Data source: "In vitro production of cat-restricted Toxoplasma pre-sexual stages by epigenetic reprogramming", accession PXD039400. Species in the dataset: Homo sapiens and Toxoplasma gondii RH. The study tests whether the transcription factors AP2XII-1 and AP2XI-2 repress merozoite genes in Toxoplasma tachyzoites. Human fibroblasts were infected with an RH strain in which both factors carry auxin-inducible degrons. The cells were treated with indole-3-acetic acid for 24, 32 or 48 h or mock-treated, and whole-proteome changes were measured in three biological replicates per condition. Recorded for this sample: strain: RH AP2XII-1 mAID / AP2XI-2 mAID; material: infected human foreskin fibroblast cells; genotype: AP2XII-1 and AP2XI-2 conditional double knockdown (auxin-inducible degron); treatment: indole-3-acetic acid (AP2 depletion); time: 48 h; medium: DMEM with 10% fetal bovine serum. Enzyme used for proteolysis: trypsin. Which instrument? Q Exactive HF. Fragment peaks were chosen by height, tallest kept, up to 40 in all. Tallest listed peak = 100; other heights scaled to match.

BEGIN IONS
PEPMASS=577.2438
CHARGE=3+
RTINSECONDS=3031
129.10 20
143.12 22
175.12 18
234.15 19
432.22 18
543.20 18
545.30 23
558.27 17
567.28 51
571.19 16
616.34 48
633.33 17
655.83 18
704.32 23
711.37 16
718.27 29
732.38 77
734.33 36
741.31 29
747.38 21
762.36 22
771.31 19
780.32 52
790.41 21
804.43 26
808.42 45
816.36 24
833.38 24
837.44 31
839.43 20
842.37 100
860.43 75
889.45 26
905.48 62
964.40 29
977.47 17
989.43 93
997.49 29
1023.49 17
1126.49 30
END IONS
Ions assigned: {"y2": 234.15, "y7": 842.37, "y9": 1126.49, "y13^2": 780.32, "b7": 741.31, "b9": 989.43, "y1-H2O": 129.10, "y13-H2O^2": 771.31, "a2": 143.12}
Proposed sequence: AVDGC[+57.0215]THFTYNDDSK
ID confidence: probable
Modifications: carbamidomethylation on C5
Elemental formula: C72H104N20O28S
Theoretical neutral mass: 1728.7050 Da
Mass error: +2.7 ppm
Explained intensity: 30%
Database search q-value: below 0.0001
Protein match: Micronemal protein 4 (MIC4, Q9XZH7)
Protein's organism: Toxoplasma gondii
Precursor neutral mass: 1728.710 Da
Stretches of unproven order: A1-V2, D3-T6, Y10-D13, S14-K15